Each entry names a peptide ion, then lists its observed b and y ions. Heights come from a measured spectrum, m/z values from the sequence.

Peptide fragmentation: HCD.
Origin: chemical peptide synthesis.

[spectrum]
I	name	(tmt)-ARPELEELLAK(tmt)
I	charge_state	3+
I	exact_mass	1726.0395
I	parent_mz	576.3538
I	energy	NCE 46
mz,Abund,annotation
447.313,100,y2
527.790,80,b7 2+
376.276,59,y1
560.397,49,y3
463.269,44,b6 2+
1054.573,40,b7
342.206,36,b4 2+
584.332,21,b8 2+
925.530,19,b6
673.481,15,y4
457.308,14,b2
301.207,12,b1
683.404,12,b4
1167.657,10,b8
802.524,8,y5
229.158,6,b2 2+
398.748,5,b5 2+
640.874,5,b9 2+
796.488,4,b5
931.566,4,y6
277.684,3,b3 2+
1280.741,3,b9
554.361,2,b3
1044.650,2,y7
1270.746,1,y9
1351.778,1,b10

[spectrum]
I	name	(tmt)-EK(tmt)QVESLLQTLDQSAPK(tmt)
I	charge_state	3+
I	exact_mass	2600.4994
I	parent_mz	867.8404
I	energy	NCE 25
mz,Abund,annotation
473.328,100,y2
1065.096,93,b15 2+
922.032,60,b12 2+
986.062,53,b13 2+
874.483,48,y6
807.977,47,b10 2+
1029.578,46,b14 2+
757.453,45,b9 2+
631.398,39,y4
693.424,37,b8 2+
864.519,37,b11 2+
544.366,32,y3
759.456,25,y5
1088.615,21,y8
636.882,19,b7 2+
987.567,18,y7
1216.673,13,y9
376.276,9,y1
1385.840,8,b8
536.824,6,b5 2+
1329.758,6,y10
1513.899,6,b9
608.840,4,y9 2+
1272.756,4,b7
544.811,3,y8 2+
580.340,3,b6 2+
380.232,2,y5 2+
665.382,2,y10 2+

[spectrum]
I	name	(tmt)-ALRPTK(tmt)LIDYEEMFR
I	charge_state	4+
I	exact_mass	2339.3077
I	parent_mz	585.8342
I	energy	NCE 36
mz,Abund,annotation
489.653,100,b9 3+
630.036,42,b12 3+
175.119,38,y1
874.376,29,y6
587.022,25,b11 3+
453.228,17,y3
989.403,17,y7
285.700,12,b3 2+
582.270,12,y4
673.716,12,b13 3+
301.207,8,b1
413.616,8,b7 3+
414.291,8,b2
544.008,8,b10 3+
711.313,8,y5
733.977,8,b9 2+
885.969,8,y12 2+
944.551,8,b12 2+
880.030,4,b11 2+

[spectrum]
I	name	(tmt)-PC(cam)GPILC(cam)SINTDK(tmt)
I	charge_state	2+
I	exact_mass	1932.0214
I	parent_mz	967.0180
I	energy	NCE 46
mz,Abund,annotation
376.276,100,y1
544.275,67,b3
487.254,60,b2
754.412,34,b5
641.328,17,b4
867.496,16,b6
491.303,14,y2
592.350,12,y3
706.393,9,y4
1027.527,7,b7
327.223,4,b1
906.509,4,y6
1114.559,3,b8
1066.540,2,y7

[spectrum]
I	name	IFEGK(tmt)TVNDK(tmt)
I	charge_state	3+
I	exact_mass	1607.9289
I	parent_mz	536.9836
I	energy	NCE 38
mz,Abund,annotation
605.346,100,y3
376.276,96,y1
674.895,61,y8 2+
610.374,56,y7 2+
748.430,27,y9 2+
491.303,21,y2
261.160,18,b2
704.414,17,y4
805.462,12,y5
581.863,9,y6 2+
303.176,2,y3 2+

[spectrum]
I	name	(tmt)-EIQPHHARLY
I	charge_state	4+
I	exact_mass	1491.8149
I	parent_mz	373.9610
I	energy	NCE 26
mz,Abund,annotation
359.213,100,b1
659.362,97,y5
472.297,73,b2
447.241,71,y7 2+
398.714,58,y6 2+
522.303,36,y4
330.185,15,y5 2+
796.421,14,y6
451.266,7,y3
298.496,4,y7 3+
600.355,4,b3
182.081,2,y1
295.165,2,y2
400.226,2,b8 3+

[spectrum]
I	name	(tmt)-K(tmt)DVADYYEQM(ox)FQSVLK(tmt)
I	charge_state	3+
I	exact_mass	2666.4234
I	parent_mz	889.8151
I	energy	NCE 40
mz,Abund,annotation
494.297,100,b5 2+
489.360,37,y2
376.276,36,y1
987.588,32,b5
675.460,31,y4
575.829,28,b6 2+
721.882,27,b8 2+
351.731,25,b2 2+
785.911,19,b9 2+
657.361,18,b7 2+
588.428,15,y3
702.455,15,b2
950.587,12,y6
803.519,11,y5
1150.651,11,b6
436.784,6,b4 2+
1313.714,6,b7
1442.757,6,b8
401.265,5,b3 2+
587.428,5,b1
801.523,5,b3
872.561,4,b4
859.429,2,b10 2+
1570.815,2,b9

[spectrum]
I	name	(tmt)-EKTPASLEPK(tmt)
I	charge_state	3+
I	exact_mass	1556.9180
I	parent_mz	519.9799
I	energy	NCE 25
mz,Abund,annotation
473.328,100,y2
543.306,30,b8 2+
237.168,21,y2 2+
478.784,17,b7 2+
602.371,15,y3
588.355,13,b3
376.276,8,y1
422.242,7,b6 2+
485.792,6,y7 2+
756.445,6,b5
1085.604,6,b8
715.455,5,y4
802.487,5,y5
843.477,5,b6
487.308,4,b2
956.561,3,b7
378.726,2,b5 2+
301.689,1,y3 2+
873.524,1,y6

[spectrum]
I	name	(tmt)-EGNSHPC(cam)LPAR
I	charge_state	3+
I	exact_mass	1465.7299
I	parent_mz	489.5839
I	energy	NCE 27
mz,Abund,annotation
357.192,100,y6 2+
713.376,39,y6
377.688,28,b5 2+
617.309,21,b4
754.368,20,b5
456.293,8,y4
616.324,8,y5
343.209,7,y3
175.119,6,y1
562.771,6,b8 2+
646.816,5,b10 2+
506.229,4,b7 2+
530.277,4,b3
425.721,3,y7 2+
426.214,2,b6 2+

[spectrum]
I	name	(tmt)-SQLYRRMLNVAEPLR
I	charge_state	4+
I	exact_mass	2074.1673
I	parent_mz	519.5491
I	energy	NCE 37
mz,Abund,annotation
564.314,100,b12 3+
385.256,84,y3
175.119,73,y1
585.336,49,y5
596.664,48,b13 3+
514.298,34,y4
521.299,32,b11 3+
464.597,20,b9 3+
634.359,18,b14 3+
497.620,15,b10 3+
445.261,13,b2
345.208,10,b6 3+
193.132,9,y3 2+
684.404,8,y6
845.967,8,b12 2+
558.345,6,b3
288.203,5,y2
599.840,4,y10 2+
781.445,4,b11 2+
798.447,4,y7
388.888,3,b7 3+
426.583,3,b8 3+
506.617,3,y12 3+
517.309,3,b6 2+
317.202,1,b1
544.312,1,y13 3+
639.371,1,b8 2+
745.927,1,b10 2+
911.531,1,y8

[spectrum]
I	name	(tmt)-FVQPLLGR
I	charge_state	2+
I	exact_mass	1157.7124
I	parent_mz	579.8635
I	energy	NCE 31
mz,Abund,annotation
604.366,100,b3
175.119,87,y1
377.239,64,b1
476.307,36,b2
555.361,36,y5
782.488,33,y7
814.502,32,b5
683.420,23,y6
232.140,13,y2
984.608,10,b7
927.586,9,b6
345.224,7,y3
701.418,4,b4

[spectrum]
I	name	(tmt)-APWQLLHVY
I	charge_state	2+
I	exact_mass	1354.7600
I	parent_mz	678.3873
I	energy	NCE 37
mz,Abund,annotation
938.566,100,b6
825.482,90,b5
712.398,73,b4
538.316,19,b7 2+
418.208,14,y3
301.207,13,b1
584.339,12,b3
587.850,4,b8 2+
281.150,3,y2
182.081,2,y1
398.260,2,b2
1055.567,2,y8
531.293,1,y4
1075.625,1,b7

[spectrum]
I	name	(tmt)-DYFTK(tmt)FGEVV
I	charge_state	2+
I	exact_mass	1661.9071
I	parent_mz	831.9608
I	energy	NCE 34
mz,Abund,annotation
723.887,100,b8 2+
773.421,37,b9 2+
345.197,35,b1
659.366,21,b7 2+
557.321,19,b5 2+
630.855,16,b6 2+
508.260,13,b2
655.329,11,b3
659.866,9,y9 2+
1318.724,9,y9
756.377,7,b4
1008.593,7,y7
907.545,6,y6
1155.661,6,y8
346.197,3,y3
1317.724,2,b7
217.155,1,y2

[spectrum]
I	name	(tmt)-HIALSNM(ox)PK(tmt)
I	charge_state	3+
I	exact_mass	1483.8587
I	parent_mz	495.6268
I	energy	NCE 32
mz,Abund,annotation
473.328,100,y2
551.350,30,b3
367.229,25,b1
664.434,14,b4
276.179,13,b3 2+
376.276,13,y1
433.258,13,b6 2+
237.168,12,y2 2+
332.721,12,b4 2+
480.313,12,b2
865.509,10,b6
506.776,9,b7 2+
751.466,7,b5
310.686,5,y3 2+
376.237,5,b5 2+
240.660,4,b2 2+
620.364,4,y3
821.439,2,y5
1012.545,1,b7